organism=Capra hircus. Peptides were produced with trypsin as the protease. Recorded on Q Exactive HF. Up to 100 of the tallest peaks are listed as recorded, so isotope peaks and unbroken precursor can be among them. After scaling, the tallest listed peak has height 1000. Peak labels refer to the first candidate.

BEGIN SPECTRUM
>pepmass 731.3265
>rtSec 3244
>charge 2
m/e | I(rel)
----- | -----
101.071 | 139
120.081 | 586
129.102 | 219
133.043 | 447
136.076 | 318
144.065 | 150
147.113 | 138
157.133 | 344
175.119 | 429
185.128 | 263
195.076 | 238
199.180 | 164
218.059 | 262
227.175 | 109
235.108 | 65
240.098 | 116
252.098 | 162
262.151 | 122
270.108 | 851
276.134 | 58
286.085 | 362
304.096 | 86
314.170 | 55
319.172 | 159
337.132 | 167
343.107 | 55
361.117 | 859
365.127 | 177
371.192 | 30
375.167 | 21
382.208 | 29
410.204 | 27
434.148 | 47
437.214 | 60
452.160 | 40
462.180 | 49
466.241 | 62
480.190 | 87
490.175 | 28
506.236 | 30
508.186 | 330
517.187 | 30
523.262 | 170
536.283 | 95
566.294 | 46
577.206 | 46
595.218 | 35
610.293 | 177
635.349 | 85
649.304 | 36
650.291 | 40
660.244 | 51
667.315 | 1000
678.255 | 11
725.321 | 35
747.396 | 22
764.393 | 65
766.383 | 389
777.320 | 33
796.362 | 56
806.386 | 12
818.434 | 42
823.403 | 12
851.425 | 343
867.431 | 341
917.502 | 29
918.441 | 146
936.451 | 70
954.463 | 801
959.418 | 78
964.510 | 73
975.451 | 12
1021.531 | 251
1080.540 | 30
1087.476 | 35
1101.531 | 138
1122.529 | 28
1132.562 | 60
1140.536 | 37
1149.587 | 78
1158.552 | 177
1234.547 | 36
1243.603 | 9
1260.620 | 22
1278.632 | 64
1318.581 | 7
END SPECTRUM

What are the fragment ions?
120.08 [imm F] | 133.04 [imm C(cam)] | 144.07 [b1] | 175.12 [y1] | 218.06 [int C[Carbamidomethyl]G] | 235.11 [int FS] | 262.15 [y2] | 286.09 [b2-H2O] | 304.10 [b2] | 319.17 [y3] | 343.11 [b3-H2O] | 361.12 [b3] | 365.13 [int C[Carbamidomethyl]GF] | 452.16 [int C[Carbamidomethyl]GFS] | 466.24 [y4] | 480.19 [a4] | 490.18 [b4-H2O] | 506.24 [y5-NH3] | 508.19 [b4] | 523.26 [y5] | 577.21 [b5-H2O] | 595.22 [b5] | 610.29 [y6] | 649.30 [y7-H2O] | 650.29 [y7-NH3] | 667.32 [y7] | 678.26 [b6-H2O] | 766.38 [y8] | 777.32 [b7-H2O] | 867.43 [y9] | 936.45 [y10-H2O] | 954.46 [y10] | 1101.53 [y11] | 1140.54 [y12-H2O] | 1158.55 [y12] | 1318.58 [y13]

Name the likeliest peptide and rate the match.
{"[Acetyl]-TC[Carbamidomethyl]GFSTVGSGFGSR": "secure"}

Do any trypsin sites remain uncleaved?
No.

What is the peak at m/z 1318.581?
Identity of m/z 1318.581: y13 - the last 13 residues (CGFSTVGSGFGSR), charge 1+.

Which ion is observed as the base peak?
Ion: y7. m/z: 667.315. Corresponds to the last 7 residues (GSGFGSR), charge 1+.

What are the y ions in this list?
y1, y2, y3, y4, y5, y6, y7, y8, y9, y10, y11, y12 and y13.